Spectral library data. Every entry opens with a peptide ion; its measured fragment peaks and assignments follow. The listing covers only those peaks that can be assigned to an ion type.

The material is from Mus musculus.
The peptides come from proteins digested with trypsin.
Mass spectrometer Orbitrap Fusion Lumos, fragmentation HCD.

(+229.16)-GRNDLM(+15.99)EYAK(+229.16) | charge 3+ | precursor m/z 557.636
mz 998.5276 abund 80 (b7-CH4SO iso1)
mz 997.5272 abund 69 (b7-CH4SO)
mz 935.5396 abund 157 (y6-CH4SO)
mz 822.4561 abund 217 (y5-CH4SO)
mz 768.4204 abund 153 (b5-NH3)
mz 739.4184 abund 250 (y4)
mz 721.4075 abund 72 (y4-H2O)
mz 672.3613 abund 105 (b4)
mz 655.3358 abund 563 (b4-NH3)
mz 610.3759 abund 459 (y3)
mz 540.3083 abund 67 (b3-NH3)
mz 536.3032 abund 216 (prec-CH4SO+++)
mz 447.3128 abund 651 (y2)
mz 393.2271 abund 76 (b5++)
mz 376.2757 abund 396 (y1)
mz 336.6850 abund 999 (b4++)
mz 328.1717 abund 69 (b4-NH3++)
mz 230.1700 abund 309 (cleaved tag)
mz 222.1499 abund 75 (b2++)
mz 136.0756 abund 212 (imm(Y))
How sure: 99%

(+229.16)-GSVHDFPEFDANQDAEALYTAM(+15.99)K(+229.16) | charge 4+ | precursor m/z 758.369
mz 1431.6743 abund 92 (b11)
mz 1360.6359 abund 137 (b10)
mz 1245.6111 abund 88 (b9)
mz 1098.5415 abund 143 (b8)
mz 1030.4625 abund 66 (b17++)
mz 994.9455 abund 175 (b16++)
mz 978.5811 abund 74 (y7-CH4SO)
mz 971.5410 abund 62 (y6)
mz 930.4243 abund 157 (b15++)
mz 907.5444 abund 125 (y6-CH4SO)
mz 894.9051 abund 477 (b14++)
mz 886.3913 abund 189 (b14-NH3++)
mz 872.4462 abund 976 (b6)
mz 858.4594 abund 320 (y5)
mz 844.4505 abund 172 (a6)
mz 837.3920 abund 139 (b13++)
mz 828.8779 abund 60 (b13-NH3++)
mz 794.4610 abund 502 (y5-CH4SO)
mz 773.3626 abund 354 (b12++)
mz 725.3779 abund 816 (b5)
mz 716.3411 abund 476 (b11++)
mz 707.3367 abund 60 (b11-H2O++)
mz 695.3959 abund 388 (y4)
mz 680.8224 abund 999 (b10++)
mz 674.2784 abund 73 (PEFDAN internal)
mz 671.8173 abund 109 (b10-H2O++)
mz 631.3976 abund 526 (y4-CH4SO)
mz 623.3089 abund 204 (b9++)
mz 610.3511 abund 201 (b4)
mz 594.3483 abund 281 (y3)
mz 582.3567 abund 59 (a4)
mz 560.2351 abund 76 (PEFDA internal)
mz 549.7749 abund 475 (b8++)
mz 530.3500 abund 409 (y3-CH4SO)
mz 523.3113 abund 297 (y2)
mz 489.1979 abund 222 (DFPE internal)
mz 485.2534 abund 115 (b7++)
mz 473.2922 abund 216 (b3)
mz 459.3130 abund 386 (y2-CH4SO)
mz 445.2975 abund 65 (a3)
mz 436.7268 abund 307 (b6++)
mz 376.2757 abund 385 (y1)
mz 374.2237 abund 78 (b2)
mz 374.1709 abund 78 (FPE internal)
mz 363.1927 abund 462 (b5++)
mz 305.6790 abund 94 (b4++)
mz 230.1699 abund 197 (cleaved tag)
mz 227.1023 abund 108 (PE internal)
mz 201.0868 abund 89 (AE internal)
mz 136.0755 abund 268 (imm(Y))
mz 120.0806 abund 86 (imm(F))
How sure: 99%

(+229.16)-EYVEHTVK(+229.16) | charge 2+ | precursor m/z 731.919
mz 1104.6207 abund 202 (y7)
mz 1087.5662 abund 196 (b7)
mz 1069.5487 abund 146 (b7-H2O)
mz 988.4930 abund 194 (b6)
mz 970.4827 abund 154 (b6-H2O)
mz 941.5608 abund 151 (y6)
mz 887.4450 abund 427 (b5)
mz 859.4513 abund 198 (a5)
mz 842.4910 abund 311 (y5)
mz 824.4832 abund 112 (y5-H2O)
mz 750.3874 abund 828 (b4)
mz 722.9147 abund 207 (prec-H2O++)
mz 722.3884 abund 111 (a4)
mz 713.4517 abund 547 (y4)
mz 621.3447 abund 573 (b3)
mz 593.3508 abund 213 (a3)
mz 576.3924 abund 598 (y3)
mz 522.2764 abund 556 (b2)
mz 494.2816 abund 208 (a2)
mz 475.3444 abund 439 (y2)
mz 376.2760 abund 833 (y1)
mz 359.2133 abund 573 (b1)
mz 331.2180 abund 276 (a1)
mz 267.1086 abund 104 (EH internal)
mz 230.1702 abund 999 (cleaved tag)
mz 136.0756 abund 125 (imm(Y))
How sure: 99%